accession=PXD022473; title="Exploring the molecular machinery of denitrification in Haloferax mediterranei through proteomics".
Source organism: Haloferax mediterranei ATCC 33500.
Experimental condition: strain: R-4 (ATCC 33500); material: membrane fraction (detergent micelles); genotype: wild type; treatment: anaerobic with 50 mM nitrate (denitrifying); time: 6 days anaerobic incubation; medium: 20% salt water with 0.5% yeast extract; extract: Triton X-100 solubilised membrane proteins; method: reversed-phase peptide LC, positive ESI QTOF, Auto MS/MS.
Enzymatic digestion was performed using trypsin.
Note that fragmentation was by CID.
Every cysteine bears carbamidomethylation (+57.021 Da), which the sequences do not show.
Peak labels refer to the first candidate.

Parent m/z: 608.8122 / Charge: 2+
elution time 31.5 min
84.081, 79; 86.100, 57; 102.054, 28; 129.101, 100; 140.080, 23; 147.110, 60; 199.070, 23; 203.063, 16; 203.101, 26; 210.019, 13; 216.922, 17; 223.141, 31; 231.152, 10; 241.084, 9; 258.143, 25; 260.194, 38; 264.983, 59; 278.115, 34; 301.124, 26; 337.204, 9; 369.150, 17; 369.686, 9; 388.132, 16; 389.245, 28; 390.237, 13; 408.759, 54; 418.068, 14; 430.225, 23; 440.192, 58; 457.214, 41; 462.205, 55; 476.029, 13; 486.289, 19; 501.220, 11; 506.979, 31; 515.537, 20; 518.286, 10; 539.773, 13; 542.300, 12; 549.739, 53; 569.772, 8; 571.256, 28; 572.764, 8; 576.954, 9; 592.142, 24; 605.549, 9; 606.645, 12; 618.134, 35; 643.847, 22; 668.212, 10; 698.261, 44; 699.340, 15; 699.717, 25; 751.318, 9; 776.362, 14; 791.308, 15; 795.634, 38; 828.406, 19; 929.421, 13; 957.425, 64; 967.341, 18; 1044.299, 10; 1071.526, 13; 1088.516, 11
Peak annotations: 84.081: immonium K-NH3, 102.054: immonium E, 129.101: y1-H2O, 260.194: y2, 389.245: y3, 440.192: b4-NH3, 457.214: b4, 518.286: y4, 699.340: b6, 957.425: b8
First choice: GRNEIEEELK
Reliability: 0.90
Modifications: none
Molecular formula: C50H85N15O20
Calculated mass: 1215.6095 Da
Explained intensity: 28%
Backbone bonds with an ion: 4 of 9
Protein match: Sec-independent protein translocase protein TatA (tatAE, I3R3S7)
Residues: 51-60
Species: Haloferax mediterranei
Residues the ladder does not order: G1-E4, I5-E6, L9-K10